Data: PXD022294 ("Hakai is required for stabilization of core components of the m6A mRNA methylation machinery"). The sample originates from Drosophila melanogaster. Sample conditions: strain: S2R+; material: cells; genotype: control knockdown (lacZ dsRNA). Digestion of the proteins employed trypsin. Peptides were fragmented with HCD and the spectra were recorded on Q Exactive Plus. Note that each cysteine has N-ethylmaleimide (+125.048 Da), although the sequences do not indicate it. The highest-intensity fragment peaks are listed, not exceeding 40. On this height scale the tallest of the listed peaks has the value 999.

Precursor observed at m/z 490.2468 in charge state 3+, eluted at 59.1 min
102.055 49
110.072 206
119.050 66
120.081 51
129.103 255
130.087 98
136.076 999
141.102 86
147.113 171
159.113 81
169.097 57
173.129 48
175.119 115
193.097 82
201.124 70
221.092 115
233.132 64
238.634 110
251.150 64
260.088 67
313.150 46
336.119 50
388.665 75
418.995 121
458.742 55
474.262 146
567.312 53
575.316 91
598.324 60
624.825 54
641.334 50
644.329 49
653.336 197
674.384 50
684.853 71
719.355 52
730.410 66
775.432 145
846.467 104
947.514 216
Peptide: YGDSVTATVNKADK - confident, 99%
Chemical formula: C62H101N17O24 | Explained intensity: 66% | Bond coverage: 9 of 13
Marked peaks:
136.076: imm(Y)
129.103: y1-H2O
947.514: y9
653.336: y13^2
147.113: y1
474.262: y9^2
775.432: y7
221.092: b2
846.467: y8
130.087: y1-NH3
575.316: y5
193.097: a2
201.124: VT internal
260.088: GDS internal
624.825: y12^2
567.312: y11^2
674.384: y6
336.119: b3
644.329: y13-H2O^2
173.129: VT-CO internal